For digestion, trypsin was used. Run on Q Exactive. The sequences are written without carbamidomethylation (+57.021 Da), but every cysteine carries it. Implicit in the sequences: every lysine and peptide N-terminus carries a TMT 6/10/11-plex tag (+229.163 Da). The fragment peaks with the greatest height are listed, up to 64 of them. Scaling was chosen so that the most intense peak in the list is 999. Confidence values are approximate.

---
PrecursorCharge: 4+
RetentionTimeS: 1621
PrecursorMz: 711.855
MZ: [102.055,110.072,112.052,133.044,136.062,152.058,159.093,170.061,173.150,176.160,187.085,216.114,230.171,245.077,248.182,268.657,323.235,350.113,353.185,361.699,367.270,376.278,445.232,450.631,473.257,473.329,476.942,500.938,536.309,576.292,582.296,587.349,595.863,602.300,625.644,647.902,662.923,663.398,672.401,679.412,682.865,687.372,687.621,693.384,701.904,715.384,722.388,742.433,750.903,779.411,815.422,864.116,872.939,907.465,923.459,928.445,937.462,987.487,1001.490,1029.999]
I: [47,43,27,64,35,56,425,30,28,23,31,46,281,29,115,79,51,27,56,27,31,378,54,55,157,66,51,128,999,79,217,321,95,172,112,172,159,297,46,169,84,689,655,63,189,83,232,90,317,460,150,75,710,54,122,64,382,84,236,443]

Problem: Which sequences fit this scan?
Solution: AGDELTKM[Oxidation]EDEDEQGWCK - 0.99

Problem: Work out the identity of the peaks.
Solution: 102.055: imm. E; 133.044: imm. C(cam); 159.093: imm. W; 230.171: whole tag; 268.657: y2^2; 353.185: y3-NH3^2; 361.699: y3^2; 376.278: y1; 473.257: b3; 536.309: y2; 587.349: b7^2; 602.300: b4; 715.384: b5; 722.388: y3; 779.411: y4; 907.465: y5

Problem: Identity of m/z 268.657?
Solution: The peak at m/z 268.657 is assigned to y2^2, which represents the last 2 residues (CK), charge 2+.

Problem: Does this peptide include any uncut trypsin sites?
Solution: 1 left uncut: after K7.